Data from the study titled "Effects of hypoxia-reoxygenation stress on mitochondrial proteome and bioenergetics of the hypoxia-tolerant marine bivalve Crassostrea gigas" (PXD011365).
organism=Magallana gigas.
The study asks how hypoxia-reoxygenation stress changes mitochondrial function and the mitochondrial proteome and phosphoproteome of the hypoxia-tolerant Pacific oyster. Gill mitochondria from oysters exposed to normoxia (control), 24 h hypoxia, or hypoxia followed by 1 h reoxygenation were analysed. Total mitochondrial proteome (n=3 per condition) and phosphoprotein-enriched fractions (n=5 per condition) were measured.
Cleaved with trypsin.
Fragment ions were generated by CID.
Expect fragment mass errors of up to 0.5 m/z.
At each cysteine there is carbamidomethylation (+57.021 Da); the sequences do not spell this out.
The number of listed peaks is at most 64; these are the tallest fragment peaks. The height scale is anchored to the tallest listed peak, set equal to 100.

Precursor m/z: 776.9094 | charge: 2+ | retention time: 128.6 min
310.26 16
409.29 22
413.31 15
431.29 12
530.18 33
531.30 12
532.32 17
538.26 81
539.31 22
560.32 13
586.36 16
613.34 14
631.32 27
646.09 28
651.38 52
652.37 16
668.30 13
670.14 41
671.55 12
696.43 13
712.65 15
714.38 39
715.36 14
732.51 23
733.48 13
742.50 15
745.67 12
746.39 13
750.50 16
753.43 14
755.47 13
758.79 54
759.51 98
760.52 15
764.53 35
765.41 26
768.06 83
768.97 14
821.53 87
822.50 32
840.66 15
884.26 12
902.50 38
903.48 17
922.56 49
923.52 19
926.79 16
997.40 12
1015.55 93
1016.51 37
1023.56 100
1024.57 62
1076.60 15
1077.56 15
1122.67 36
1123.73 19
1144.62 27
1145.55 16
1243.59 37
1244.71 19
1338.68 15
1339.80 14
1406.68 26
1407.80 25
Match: DVSEVTTGLLEVYK
Assignment confidence: almost certain
Elemental formula: C69H113N15O25 | Calculated monoisotopic mass: 1551.8032 Da | Intensity explained: 72% | Bond coverage: 11 of 13 | From protein: MTOR-associated protein MEAK7 (CGI_10017707, K1P2C3) | Residues: 109-122 | Protein's organism: Magallana gigas | Measured neutral mass: 1551.804 Da | Order not fixed by the main ion series: D1-V2, S3-E4
Fragment annotation:
310.26 16 y2
409.29 22 y3
413.31 15 ?
431.29 12 b4
530.18 33 b5
531.30 12 b5 M+1
532.32 17 ?
538.26 81 y4
539.31 22 y4 M+1
560.32 13 ?
586.36 16 ?
613.34 14 b6-H2O
631.32 27 b6
646.09 28 ?
651.38 52 y5
652.37 16 y5 M+1
668.30 13 ?
670.14 41 y12^2
671.55 12 ?
696.43 13 ?
712.65 15 ?
714.38 39 b7-H2O
715.36 14 b7-H2O M+1
732.51 23 b7
733.48 13 b7 M+1
742.50 15 ?
745.67 12 ?
746.39 13 ?
750.50 16 ?
753.43 14 ?
755.47 13 ?
758.79 54 ?
759.51 98 ?
760.52 15 ?
764.53 35 y6
765.41 26 ?
768.06 83 parent-H2O^2
768.97 14 ?
821.53 87 y7
822.50 32 y7 M+1
840.66 15 ?
884.26 12 ?
902.50 38 b9
903.48 17 b9 M+1
922.56 49 y8
923.52 19 y8 M+1
926.79 16 ?
997.40 12 ?
1015.55 93 b10
1016.51 37 b10 M+1
1023.56 100 y9
1024.57 62 y9 M+1
1076.60 15 ?
1077.56 15 ?
1122.67 36 y10
1123.73 19 y10 M+1
1144.62 27 b11
1145.55 16 b11 M+1
1243.59 37 b12
1244.71 19 b12 M+1
1338.68 15 y12
1339.80 14 y12 M+1
1406.68 26 b13
1407.80 25 b13 M+1